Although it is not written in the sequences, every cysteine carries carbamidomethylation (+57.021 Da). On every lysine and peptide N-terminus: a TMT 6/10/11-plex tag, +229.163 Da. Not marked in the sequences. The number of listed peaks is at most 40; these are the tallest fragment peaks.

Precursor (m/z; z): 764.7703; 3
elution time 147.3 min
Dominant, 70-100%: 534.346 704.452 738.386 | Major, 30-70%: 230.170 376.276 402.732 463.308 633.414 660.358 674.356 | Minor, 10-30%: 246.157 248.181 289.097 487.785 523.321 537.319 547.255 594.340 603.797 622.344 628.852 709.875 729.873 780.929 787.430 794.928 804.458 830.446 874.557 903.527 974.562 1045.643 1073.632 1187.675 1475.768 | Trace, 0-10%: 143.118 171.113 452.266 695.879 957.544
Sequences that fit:
- FGRVDVAVNCAGIAVASK, 0.99
Modifications: only the fixed ones | Calculated monoisotopic mass: 2291.2826 Da | Precursor error: +2.8 ppm | Intensity explained: 83% | Bond coverage: 13 of 17 | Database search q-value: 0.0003 | Protein match: 3-hydroxyacyl-CoA dehydrogenase type-2 (HSD17B10, Q99714) | Taxon: Homo sapiens | Order taken from the database: F1-D5
Fragment ions: b12^2 = 738.386, y3 = 534.346, y5 = 704.452, tag ion = 230.170, y2 = 463.308, b5^2 = 402.732, y4 = 633.414, y1 = 376.276, b10^2 = 674.356, b7^2 = 487.785, b11^2 = 709.875, y7 = 874.557, b9^2 = 594.340, b13^2 = 794.928, b5 = 804.458, b5-NH3 = 787.430, b12-NH3^2 = 729.873, b8^2 = 537.319, b9 = 1187.675, b14^2 = 830.446, b12 = 1475.768, b7 = 974.562, CAG internal = 289.097, b8 = 1073.632, a8 = 1045.643, b6 = 903.527, b7-NH3 = 957.544, b6^2 = 452.266, VA internal = 171.113, VA-CO internal = 143.118

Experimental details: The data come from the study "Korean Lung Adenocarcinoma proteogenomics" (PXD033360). Sample species: Homo sapiens. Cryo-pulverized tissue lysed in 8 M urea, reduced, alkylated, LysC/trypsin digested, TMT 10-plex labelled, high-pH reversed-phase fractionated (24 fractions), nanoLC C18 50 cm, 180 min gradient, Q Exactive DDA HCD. Sample conditions: material: lung tissue; clinical group: never-smoker lung adenocarcinoma without EGFR or ALK alteration; extract: tryptic peptides, high-pH reversed-phase fraction, global proteome; fraction: 20. Digest: trypsin. Instrument and fragmentation method: Q Exactive, HCD.